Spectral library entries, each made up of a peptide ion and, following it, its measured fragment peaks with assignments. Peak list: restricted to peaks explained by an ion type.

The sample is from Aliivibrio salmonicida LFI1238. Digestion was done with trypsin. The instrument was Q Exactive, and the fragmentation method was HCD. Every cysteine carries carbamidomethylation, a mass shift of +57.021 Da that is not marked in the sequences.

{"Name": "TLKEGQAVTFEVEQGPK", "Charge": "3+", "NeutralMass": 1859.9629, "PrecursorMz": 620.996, "mz": [129.1023,130.0864,143.1179,147.1126,155.0817,171.1130,173.1287,183.1129,187.1440,201.1233,211.1080,215.1389,221.1283,226.1547,229.1187,231.1129,240.0981,240.1342,242.1861,244.1654,249.1232,257.1246,258.1085,258.1448,277.1179,283.1401,283.1766,297.1190,301.1868,315.1303,320.6694,329.1814,343.2345,356.1890,357.1765,364.7014,378.1655,386.1666,411.2351,412.2180,429.2454,443.2247,455.7542,464.7596,472.2780,477.2348,540.2787,558.2881,639.3466,657.3560,710.3832,728.3929,751.3657,768.3870,786.3985,809.4494,814.9185,827.4623,910.4977,928.5132,933.4678,1016.5068,1017.4921,1034.5148,1133.5889], "intensity": [572,71,109,124,42,52,46,84,866,123,53,218,652,122,65,47,59,57,39,294,420,50,40,45,261,41,52,144,613,86,62,126,51,72,24,77,149,130,131,257,359,75,75,61,74,42,93,564,42,999,121,599,23,172,783,75,45,162,82,74,568,45,75,761,23], "label": ["y1-H2O","y1-NH3","AV-CO internal","y1","GP internal","AV internal","VT-CO internal","VT-H2O internal","a2","VT internal","EV-H2O internal","b2","TF-CO internal","y2-H2O","EV internal","TF-H2O internal","EQ-H2O internal","KE-H2O internal","LK internal","y2","TF internal","GQA internal","EQ internal","KE internal","FE internal","QGP internal","y3-H2O","EGQ-H2O internal","y3","EGQ internal","b6-NH3++","b6++","b3","b7-NH3++","VEQ internal","b7++","TFE internal","EGQA internal","y4-H2O","y4-NH3","y4","KEGQ internal","b9-H2O++","b9++","b4","VTFE internal","y5-H2O","y5","b6-H2O","b6","b7-H2O","b7","y14-NH3++","y7-H2O","y7","b8-H2O","y15-H2O++","b8","b9-H2O","b9","y8","y9-H2O","y9-NH3","y9","y10"]}
Assignment confidence: 0.99